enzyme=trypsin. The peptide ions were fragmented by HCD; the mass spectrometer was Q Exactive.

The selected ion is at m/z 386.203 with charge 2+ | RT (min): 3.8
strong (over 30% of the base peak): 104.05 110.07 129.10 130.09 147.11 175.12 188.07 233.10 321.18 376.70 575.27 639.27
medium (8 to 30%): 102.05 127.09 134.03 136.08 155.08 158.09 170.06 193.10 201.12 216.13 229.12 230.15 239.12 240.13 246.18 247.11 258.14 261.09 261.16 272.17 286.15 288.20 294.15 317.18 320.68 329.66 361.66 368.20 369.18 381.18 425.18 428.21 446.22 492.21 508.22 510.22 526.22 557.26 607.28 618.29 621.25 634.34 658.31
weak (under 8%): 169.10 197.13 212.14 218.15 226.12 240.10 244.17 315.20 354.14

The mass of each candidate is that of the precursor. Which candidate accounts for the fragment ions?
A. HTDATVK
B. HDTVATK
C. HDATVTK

HTDATVK, choice A. Matching b and y ions: 6 for A, 3 for B and 3 for C.

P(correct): 99%
Peak annotations: 110.07 is immonium H, 129.10 is y1-H2O, 130.09 is y1-NH3, 147.11 is y1, 201.12 is y4-NH3^2, 239.12 is b2, 246.18 is y2, 258.14 is y5-H2O^2, 354.14 is b3, 425.18 is b4, 508.22 is b5-H2O, 607.28 is b6-H2O, 634.34 is y6